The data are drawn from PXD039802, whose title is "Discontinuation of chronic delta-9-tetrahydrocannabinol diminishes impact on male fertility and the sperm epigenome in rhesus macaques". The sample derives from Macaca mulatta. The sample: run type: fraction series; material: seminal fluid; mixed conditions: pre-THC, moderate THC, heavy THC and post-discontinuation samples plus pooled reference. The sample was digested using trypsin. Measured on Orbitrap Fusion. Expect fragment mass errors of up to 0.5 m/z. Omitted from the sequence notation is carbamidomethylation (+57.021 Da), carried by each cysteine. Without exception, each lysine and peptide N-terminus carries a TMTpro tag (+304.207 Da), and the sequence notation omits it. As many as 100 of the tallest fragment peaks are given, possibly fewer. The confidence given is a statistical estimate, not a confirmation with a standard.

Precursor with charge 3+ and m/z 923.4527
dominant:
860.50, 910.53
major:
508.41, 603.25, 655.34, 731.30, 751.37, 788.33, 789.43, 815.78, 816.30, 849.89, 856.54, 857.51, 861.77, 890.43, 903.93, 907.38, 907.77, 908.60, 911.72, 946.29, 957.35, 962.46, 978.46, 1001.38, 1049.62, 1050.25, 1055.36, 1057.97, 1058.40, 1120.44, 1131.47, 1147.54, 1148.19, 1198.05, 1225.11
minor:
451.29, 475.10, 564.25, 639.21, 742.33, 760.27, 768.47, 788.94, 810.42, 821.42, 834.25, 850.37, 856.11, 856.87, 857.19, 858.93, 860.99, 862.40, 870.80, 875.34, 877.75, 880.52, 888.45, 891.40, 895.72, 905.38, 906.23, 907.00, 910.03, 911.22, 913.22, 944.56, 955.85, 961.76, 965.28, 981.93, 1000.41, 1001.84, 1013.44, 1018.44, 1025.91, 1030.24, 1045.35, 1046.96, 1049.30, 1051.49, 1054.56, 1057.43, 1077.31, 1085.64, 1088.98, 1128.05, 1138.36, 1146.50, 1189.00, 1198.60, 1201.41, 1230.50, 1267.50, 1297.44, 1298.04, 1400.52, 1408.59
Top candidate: DYAGVFSDAGLTFASSSGQQTAQR
Match probability: 0.90
Could also be: none
Modifications: only the fixed ones | Molecular formula: C113[13C]7H183N31[15N]2O42 | Error: -0.4 ppm | Intensity explained: 25% | Observed mass: 2767.336 Da
Peak labels: 475.10 = y4+, 603.25 = y5+, 731.30 = y6+, 788.33 = y7+, 875.34 = y8+, 962.46 = y9+, 1120.44 = y11+, 1267.50 = y12+, 1058.40 = y21++, 810.42 = b5+, 957.35 = b6+, 1230.50 = b9+, 751.37 = b12++, 860.50 = b14++, 903.93 = b15++, 1147.54 = b20++, 1198.05 = b21++, 1298.04 = b23++, 742.33 = b12-H2O++, 981.93 = b17-H2O++, 1189.00 = b21-H2O++